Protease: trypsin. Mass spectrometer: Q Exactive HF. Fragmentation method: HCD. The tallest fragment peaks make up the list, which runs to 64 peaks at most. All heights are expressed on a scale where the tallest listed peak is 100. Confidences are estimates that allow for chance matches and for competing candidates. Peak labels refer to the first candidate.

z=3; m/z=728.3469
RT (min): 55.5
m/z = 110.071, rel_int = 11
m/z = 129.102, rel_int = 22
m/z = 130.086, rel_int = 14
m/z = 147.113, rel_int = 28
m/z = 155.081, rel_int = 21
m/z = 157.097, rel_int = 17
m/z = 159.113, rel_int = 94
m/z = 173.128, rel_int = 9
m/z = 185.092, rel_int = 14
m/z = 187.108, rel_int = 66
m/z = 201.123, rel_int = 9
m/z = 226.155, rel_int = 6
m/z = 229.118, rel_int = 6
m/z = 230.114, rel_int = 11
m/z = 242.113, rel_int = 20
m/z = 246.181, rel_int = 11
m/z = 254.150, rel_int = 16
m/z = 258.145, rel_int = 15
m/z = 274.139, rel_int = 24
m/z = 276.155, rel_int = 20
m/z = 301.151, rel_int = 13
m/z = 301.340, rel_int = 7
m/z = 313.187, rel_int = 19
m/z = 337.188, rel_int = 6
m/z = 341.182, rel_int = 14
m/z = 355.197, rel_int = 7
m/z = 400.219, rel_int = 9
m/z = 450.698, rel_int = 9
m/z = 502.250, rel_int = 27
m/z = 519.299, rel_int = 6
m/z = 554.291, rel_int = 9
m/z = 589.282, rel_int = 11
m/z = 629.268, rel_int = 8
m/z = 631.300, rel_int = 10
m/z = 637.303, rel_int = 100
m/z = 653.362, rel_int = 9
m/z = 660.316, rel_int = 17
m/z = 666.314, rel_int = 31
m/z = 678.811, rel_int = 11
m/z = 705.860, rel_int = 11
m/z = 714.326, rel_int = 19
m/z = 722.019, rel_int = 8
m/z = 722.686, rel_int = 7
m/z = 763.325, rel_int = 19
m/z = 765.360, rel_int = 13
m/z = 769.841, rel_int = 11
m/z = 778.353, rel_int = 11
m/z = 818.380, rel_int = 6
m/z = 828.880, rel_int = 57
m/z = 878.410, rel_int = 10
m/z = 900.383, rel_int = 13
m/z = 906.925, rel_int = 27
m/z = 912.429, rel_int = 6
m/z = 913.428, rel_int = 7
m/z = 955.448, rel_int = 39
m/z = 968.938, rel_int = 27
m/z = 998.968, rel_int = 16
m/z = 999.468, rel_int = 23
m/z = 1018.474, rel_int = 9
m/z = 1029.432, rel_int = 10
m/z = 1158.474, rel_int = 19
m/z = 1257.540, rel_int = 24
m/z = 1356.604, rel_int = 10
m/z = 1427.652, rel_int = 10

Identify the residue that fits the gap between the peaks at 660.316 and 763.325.
With a residue mass of 103.009, cysteine (C) matches the gap of 103.009.

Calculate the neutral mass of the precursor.
The expression (m/z − 1.00728) × 3 evaluates to 2182.019 Da.

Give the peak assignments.
y1 +K: 147.113
y2 +E: 276.155
y4 +PE: 502.250
y5 +S: 589.282
y6 +A: 660.316
y7 +C: 763.325
y8 +H: 900.383
y8^2: 450.698
y9 +E: 1029.432
y10 +E: 1158.474
y11 +V: 1257.540
y11^2: 629.268
y12 +V: 1356.604
y12^2: 678.811
y13 +A: 1427.652
y13^2: 714.326
y14^2 +Q: 778.353
y15^2 +T: 828.880
y16^2 +V: 878.410
y17^2 +G: 906.925
y18^2 +P: 955.448
y18^3: 637.303
y19^2 +S: 998.968
y19^3: 666.314
b2 +SV: 187.108
b3 +S: 274.139
y1-H2O: 129.102
y1-NH3: 130.086
y2-H2O: 258.145
y14-NH3^2: 769.841
a2: 159.113
internal PG: 155.081
internal GV: 157.097
internal VT-CO: 173.128
internal SP: 185.092
internal VT: 201.123
internal VE: 229.118
internal TQ: 230.114
internal SPG: 242.113
internal PGV: 254.150
internal TQA: 301.151
internal VSPG: 341.182
internal PGVT: 355.197
internal VTQA: 400.219
internal PGVTQA: 554.291
imm(H): 110.071
y19^2+i: 999.468

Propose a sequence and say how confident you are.
SVSPGVTQAVVEEHCASPEEK
Assignment confidence: 0.99
Next best: none